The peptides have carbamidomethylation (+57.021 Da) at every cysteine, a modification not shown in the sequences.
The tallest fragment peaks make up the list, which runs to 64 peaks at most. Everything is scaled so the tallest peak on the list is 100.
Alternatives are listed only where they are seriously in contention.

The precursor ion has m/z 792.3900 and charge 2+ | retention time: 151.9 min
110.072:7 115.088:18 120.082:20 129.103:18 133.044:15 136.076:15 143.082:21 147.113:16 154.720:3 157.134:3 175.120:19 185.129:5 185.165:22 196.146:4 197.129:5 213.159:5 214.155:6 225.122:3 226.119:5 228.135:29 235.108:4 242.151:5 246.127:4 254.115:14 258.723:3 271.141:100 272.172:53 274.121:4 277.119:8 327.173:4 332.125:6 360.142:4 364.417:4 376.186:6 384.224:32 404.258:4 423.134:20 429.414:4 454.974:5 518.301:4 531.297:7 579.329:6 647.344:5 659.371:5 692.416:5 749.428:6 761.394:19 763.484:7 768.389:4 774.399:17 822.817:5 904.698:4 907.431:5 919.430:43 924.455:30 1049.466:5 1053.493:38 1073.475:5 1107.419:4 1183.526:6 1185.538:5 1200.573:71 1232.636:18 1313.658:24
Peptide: (carb)-VQIFEYNENTRK (prob. 90%)
Molecular formula: C69H106N20O23; Precursor error: -5.4 ppm; Source protein: Nucleoporin SEH1 (SEH1L, Q96EE3); Position in protein: 197-208; Species: Homo sapiens; Observed mass: 1582.765 Da; Order not fixed by the main ion series: T10-R11
Fragment ions:
147.11  y1
404.26  y3
518.30  y4
647.34  y5
761.39  y6
924.46  y7
1053.49  y8
1200.57  y9
1313.66  y10
143.08  b1
271.14  b2
384.22  b3
531.30  b4
129.10  y1-H2O
907.43  y7-NH3
1183.53  y9-NH3
254.12  b2-NH3
919.43  b7-H2O
1049.47  b8-NH3
115.09  a1
214.16  internal QI-CO
242.15  internal QI
277.12  internal FE
120.08  Imm-F
136.08  Imm-Y

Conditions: The sample was taken from Homo sapiens. The digest was prepared with trypsin. These are HCD spectra.